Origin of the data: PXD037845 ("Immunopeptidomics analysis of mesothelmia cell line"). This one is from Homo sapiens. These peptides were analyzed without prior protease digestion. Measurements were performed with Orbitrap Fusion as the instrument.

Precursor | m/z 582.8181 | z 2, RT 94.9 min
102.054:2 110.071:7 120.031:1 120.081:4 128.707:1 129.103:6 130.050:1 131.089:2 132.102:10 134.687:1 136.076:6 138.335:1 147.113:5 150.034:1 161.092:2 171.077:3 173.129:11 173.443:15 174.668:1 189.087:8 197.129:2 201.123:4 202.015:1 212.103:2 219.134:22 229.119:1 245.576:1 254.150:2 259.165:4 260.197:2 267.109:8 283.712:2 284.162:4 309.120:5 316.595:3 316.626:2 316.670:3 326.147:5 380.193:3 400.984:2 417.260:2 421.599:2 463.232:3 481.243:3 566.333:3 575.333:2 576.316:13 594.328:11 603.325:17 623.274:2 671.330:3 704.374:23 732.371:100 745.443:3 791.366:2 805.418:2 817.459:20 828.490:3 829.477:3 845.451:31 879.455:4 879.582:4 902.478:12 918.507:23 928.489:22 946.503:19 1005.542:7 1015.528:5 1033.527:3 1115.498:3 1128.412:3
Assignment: RIFGEEITSL
P(correct): 0.99
Modifications: none
Chemical formula: C52H85N13O17
Theoretical neutral mass: 1163.6186 Da
Error: +2.6 ppm
Bond coverage: 6 of 9
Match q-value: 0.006
Neutral mass: 1163.622 Da
Fragment matches:
E immonium	102.054
F immonium	120.081
y1	132.102
int(TS-CO)	161.092
int(TS-H2O)	171.077
int(TS)	189.087
y2-H2O	201.123
y2	219.134
b3	417.260
a5	575.333
b5	603.325
a6	704.374
b6	732.371
a7	817.459
b7	845.451
a8	918.507
b8-H2O	928.489
b8	946.503
a9	1005.542
b9-H2O	1015.528
b9	1033.527